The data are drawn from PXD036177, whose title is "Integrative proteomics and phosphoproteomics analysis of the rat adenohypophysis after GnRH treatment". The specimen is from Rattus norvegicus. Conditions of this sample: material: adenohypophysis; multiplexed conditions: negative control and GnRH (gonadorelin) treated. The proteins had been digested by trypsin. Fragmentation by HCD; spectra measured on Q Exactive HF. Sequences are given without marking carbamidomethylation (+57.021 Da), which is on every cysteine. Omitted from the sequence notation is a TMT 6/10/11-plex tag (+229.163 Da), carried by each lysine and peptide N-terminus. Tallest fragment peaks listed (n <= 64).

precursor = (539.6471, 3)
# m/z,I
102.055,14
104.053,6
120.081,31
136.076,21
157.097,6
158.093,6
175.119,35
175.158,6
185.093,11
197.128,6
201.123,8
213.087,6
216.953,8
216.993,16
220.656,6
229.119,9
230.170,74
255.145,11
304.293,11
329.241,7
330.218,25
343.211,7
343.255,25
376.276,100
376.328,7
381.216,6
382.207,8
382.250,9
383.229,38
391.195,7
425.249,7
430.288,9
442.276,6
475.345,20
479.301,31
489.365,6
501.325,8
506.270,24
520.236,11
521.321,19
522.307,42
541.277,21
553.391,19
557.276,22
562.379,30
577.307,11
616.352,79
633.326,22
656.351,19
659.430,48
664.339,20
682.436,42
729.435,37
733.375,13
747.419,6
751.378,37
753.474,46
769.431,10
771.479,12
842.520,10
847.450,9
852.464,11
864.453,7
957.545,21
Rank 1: LPLEALSSAYAPR (99%)
Chemical formula: C71[13C]4H122N17[15N]O21
Theoretical neutral mass: 1615.9136 Da
Cleavages seen: 10 of 12
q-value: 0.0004
Protein: Sphingomyelin synthase-related protein 1 (Samd8, Q641X0)
Position in protein: 22-34
Neutral mass: 1615.919 Da
Residues whose order the peaks leave open: P2-L3, A11-P12
Annotation:
y1+	175.119
y3+	343.211
y4+	506.270
y5+	577.307
y6+	664.339
y7+	751.378
y8+	864.453
b1+	343.255
b3+	553.391
b4+	682.436
b5+	753.474
y1-NH3+	158.093
y2-NH3+	255.145
y7-H2O+	733.375
E immonium	102.055
Y immonium	136.076
cleaved tag	230.170